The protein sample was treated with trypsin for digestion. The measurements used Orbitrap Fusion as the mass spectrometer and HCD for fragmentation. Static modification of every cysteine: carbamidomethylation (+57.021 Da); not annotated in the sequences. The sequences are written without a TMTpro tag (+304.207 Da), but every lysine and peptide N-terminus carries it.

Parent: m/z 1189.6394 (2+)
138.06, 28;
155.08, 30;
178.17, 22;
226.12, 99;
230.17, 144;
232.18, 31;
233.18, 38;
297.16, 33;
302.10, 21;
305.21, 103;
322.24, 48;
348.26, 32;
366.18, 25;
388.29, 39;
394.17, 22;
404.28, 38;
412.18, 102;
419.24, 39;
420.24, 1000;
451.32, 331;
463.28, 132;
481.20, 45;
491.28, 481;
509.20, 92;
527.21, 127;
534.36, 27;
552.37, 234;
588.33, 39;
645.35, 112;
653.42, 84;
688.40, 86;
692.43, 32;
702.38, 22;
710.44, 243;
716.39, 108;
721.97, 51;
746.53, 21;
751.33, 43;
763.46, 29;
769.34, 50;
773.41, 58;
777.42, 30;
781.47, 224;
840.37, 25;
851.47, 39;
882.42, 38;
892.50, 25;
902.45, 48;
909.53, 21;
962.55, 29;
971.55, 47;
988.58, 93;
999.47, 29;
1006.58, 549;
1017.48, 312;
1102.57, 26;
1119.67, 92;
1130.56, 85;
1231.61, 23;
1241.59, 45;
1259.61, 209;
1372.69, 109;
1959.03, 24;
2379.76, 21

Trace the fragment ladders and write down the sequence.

In neutral form, the 2+ precursor at m/z 1189.6394 has a mass of 2377.264 Da.

y series, read from the C-terminus, starting from water plus a proton (19.018):
y1 451.32: +432.30 = K(+304.21)
y2 552.37: +101.05 = T
y3 653.42: +101.05 = T
y4 710.44: +57.02 = G
y5 781.47: +71.03 = A
y6 909.53: +128.06 = Q
y7 1006.58: +97.05 = P
y8 1119.67: +113.09 = L/I
y ion 1959.03: +839.36 = a stretch that the mass alone does not identify
From: last y ion; to: whole peptide (MH+); difference: 419.24 = D with the terminal +304.21

The b ions, taken from the N-terminus, build up from a proton (1.007):
b1 420.24: +419.23 = D with the terminal +304.21
b2 491.28: +71.04 = A
b3 588.33: +97.05 = P
b4 645.35: +57.02 = G
b5 716.39: +71.04 = A
b6 773.41: +57.02 = G
b7 902.45: +129.04 = E
b8 1017.48: +115.03 = D
b9 1130.56: +113.08 = L/I
b10 1259.61: +129.05 = E
b11 1372.69: +113.08 = L/I

With a calculated mass of 2377.262 Da, DAPGAGEDIELPQAGTTK is the matched peptide. The steps do not tell L from I, so the letters chosen there are not shown by the ladders.

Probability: 99%
What each peak is: 155.08 int(PG); 226.12 int(PQ); 297.16 int(PQA); 302.10 int(GED); 305.21 whole tag; 412.18 int(PGAGE); 420.24 b1; 451.32 y1; 463.28 a2; 491.28 b2; 527.21 int(PGAGED); 534.36 y2-18; 552.37 y2; 588.33 b3; 645.35 b4; 653.42 y3; 688.40 a5; 692.43 y4-18; 710.44 y4; 716.39 b5; 763.46 y5-18; 773.41 b6; 781.47 y5; 892.50 y6-17; 902.45 b7; 909.53 y6; 988.58 y7-18; 999.47 b8-18; 1006.58 y7; 1017.48 b8; 1102.57 a9; 1119.67 y8; 1130.56 b9; 1231.61 a10; 1241.59 b10-18; 1259.61 b10; 1372.69 b11; 1959.03 y17